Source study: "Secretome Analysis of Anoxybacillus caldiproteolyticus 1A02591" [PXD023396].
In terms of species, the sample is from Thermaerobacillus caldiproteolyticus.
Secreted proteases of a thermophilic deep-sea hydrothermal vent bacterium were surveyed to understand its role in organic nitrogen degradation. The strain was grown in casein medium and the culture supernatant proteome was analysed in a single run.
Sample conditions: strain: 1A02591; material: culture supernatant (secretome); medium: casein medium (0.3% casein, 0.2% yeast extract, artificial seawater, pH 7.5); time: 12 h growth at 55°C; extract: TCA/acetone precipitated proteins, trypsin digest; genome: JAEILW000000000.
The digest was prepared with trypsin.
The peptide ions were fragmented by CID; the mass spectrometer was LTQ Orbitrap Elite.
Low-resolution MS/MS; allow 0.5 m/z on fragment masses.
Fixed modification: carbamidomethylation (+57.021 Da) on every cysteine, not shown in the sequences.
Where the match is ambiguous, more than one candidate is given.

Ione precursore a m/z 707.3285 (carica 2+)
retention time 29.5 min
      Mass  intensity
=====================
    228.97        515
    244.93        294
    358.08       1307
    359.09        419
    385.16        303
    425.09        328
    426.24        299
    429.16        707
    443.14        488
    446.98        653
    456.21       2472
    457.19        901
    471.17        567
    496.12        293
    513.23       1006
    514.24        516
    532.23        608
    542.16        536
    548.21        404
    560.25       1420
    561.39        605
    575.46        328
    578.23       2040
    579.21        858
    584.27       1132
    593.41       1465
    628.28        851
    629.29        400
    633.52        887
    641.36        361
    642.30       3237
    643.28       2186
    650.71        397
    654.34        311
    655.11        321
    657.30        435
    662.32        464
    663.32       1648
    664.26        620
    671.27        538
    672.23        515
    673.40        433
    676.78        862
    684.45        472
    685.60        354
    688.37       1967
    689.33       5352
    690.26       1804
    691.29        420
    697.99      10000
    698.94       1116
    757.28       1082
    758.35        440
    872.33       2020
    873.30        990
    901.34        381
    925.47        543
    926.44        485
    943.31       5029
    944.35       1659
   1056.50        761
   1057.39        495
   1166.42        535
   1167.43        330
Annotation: b2 228.97, b3 358.08, b3 13C 359.09, y3 385.16, a4 443.14, y4 456.21, y4 13C 457.19, b4 471.17, y5-NH3 496.12, y5 513.23, b5 542.16, y11++ 593.41, y6 628.28, y12++ 650.71, b6 657.30, parent-H2O++ 697.99, y7 757.28, y8 872.33, y8 13C 873.30, b8 901.34, y9 943.31, y9 13C 944.35, y10 1056.50, y10 13C 1057.39, b11 1166.42
Shortlist:
1. LDEIADEDGAHTK, 99%
Chemical formula: C58H92N16O25
Error: +0.3 ppm
Matched intensity: 49%
Bonds covered: 11 of 12
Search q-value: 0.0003
Protein: Putative amidohydrolase (HNR31_001031, A0A7V9Z592)
Protein positions: 54-66
Protein's organism: Thermaerobacillus caldiproteolyticus
Neutral mass: 1412.642 Da